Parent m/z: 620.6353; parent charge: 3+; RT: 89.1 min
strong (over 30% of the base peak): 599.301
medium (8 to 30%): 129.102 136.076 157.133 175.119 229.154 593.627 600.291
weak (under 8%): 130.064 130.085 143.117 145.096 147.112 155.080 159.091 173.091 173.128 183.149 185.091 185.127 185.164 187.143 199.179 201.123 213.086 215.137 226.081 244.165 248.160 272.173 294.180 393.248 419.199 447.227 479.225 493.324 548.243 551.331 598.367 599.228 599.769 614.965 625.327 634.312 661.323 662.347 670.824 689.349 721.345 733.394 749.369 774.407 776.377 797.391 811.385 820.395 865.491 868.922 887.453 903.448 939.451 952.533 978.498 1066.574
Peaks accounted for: 175.119 y1; 419.199 b3; 479.225 y9 2+; 548.243 b4; 599.301 p-CH4SO 3+; 599.769 b10 2+; 600.291 y11 2+; 614.965 p-NH3 3+; 661.323 b5; 662.347 y6; 689.349 y13-CH4SO 2+; 721.345 y13 2+; 774.407 b6; 903.448 b7
Proposed peptide: RFDEILEASDGIM(+15.99)VAR, carrying a sodium ion in place of a proton (+21.982 Da) at an undetermined site
Assignment confidence: tentative

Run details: The sample under study is from Homo sapiens. Sample details: material: brain tissue, Brodmann area 39; extract: sarkosyl-insoluble fraction; clinical group: corticobasal degeneration. The enzyme used for digestion was trypsin. The fragmentation method was HCD, and the measurements were made on Q Exactive HF.